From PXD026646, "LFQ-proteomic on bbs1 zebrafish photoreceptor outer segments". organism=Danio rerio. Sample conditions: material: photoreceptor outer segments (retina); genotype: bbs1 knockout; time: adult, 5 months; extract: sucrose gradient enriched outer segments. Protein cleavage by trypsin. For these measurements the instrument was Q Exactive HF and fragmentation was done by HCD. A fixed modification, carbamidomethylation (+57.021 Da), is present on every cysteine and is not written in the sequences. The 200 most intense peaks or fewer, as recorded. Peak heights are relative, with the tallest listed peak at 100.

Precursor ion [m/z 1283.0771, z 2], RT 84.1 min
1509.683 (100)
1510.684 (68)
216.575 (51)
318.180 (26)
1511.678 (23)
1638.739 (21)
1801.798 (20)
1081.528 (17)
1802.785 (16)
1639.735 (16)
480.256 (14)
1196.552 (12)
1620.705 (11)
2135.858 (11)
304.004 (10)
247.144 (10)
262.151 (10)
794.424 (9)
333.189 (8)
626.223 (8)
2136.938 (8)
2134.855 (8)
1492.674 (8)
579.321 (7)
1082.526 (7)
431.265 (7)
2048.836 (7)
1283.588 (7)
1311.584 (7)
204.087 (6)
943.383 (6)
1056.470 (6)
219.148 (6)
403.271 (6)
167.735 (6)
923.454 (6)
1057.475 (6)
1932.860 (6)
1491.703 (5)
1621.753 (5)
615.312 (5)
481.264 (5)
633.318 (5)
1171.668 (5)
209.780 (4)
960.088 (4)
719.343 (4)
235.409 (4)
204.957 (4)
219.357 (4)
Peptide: FVAISDMYEPTDDGTESQVFASR - 99%
Modifications: none | Calculated mass: 2564.1377 Da | Share of listed intensity explained: 70% | Bonds covered: 16 of 22 | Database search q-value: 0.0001 | Protein match: Rab GDP dissociation inhibitor (gdi1, A2AR68) | Precursor neutral mass: 2564.140 Da
Peak labels:
1509.683  y14
1510.684  y14 isotope
318.180  b3
1511.678  y14 2nd isotope
1638.739  y15
1801.798  y16
1081.528  y10
1639.735  y15 isotope
480.256  y4
1196.552  y11
1620.705  y15-H2O
247.144  b2
262.151  y2
794.424  y7
333.189  y3
1492.674  y14-NH3
579.321  y5
1082.526  y10 isotope
431.265  b4
1311.584  y12
1056.470  b9
219.148  a2
403.271  a4
923.454  y8
1057.475  b9 isotope
615.312  b6-H2O
633.318  b6